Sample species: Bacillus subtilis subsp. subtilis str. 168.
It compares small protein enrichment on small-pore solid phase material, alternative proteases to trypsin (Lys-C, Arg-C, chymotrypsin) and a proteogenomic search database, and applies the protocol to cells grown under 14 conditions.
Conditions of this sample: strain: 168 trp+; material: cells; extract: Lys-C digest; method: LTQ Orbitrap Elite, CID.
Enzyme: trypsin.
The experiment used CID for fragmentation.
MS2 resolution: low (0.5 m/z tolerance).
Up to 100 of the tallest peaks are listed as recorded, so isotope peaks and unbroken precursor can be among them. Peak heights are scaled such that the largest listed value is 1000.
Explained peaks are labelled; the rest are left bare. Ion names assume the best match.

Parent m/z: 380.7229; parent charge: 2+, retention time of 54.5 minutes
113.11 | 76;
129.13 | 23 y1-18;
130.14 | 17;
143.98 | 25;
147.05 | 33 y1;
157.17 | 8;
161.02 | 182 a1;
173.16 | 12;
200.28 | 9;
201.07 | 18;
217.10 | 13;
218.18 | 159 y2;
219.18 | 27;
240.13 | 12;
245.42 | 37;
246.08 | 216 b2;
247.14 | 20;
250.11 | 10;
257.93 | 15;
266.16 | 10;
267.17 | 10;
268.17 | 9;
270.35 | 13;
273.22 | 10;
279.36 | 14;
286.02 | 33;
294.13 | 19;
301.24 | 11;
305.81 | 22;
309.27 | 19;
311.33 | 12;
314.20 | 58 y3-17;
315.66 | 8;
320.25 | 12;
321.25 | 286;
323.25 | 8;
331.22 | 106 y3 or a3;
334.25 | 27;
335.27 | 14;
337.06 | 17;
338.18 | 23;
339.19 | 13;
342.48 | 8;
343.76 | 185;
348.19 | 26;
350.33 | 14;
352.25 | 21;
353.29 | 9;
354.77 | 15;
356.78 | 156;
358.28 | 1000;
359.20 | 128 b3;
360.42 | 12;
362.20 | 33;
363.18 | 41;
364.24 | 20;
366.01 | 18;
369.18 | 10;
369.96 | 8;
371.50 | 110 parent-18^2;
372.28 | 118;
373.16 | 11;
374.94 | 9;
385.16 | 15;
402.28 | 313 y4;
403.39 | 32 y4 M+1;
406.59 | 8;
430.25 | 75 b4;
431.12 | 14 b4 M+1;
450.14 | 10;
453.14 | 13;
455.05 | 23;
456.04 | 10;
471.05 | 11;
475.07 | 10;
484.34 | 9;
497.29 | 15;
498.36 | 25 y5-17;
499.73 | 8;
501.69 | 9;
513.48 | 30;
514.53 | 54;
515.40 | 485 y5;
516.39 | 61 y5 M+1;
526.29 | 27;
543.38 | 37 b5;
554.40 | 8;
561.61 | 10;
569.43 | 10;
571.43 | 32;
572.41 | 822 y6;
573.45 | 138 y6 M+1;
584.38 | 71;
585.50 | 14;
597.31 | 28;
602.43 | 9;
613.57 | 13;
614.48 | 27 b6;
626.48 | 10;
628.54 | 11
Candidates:
  (cam)-MGIALAK - strong
Molecular formula: C33H61N9O9S | Monoisotopic mass: 759.4313 Da | Taxon: Bacillus subtilis | Neutral mass: 759.431 Da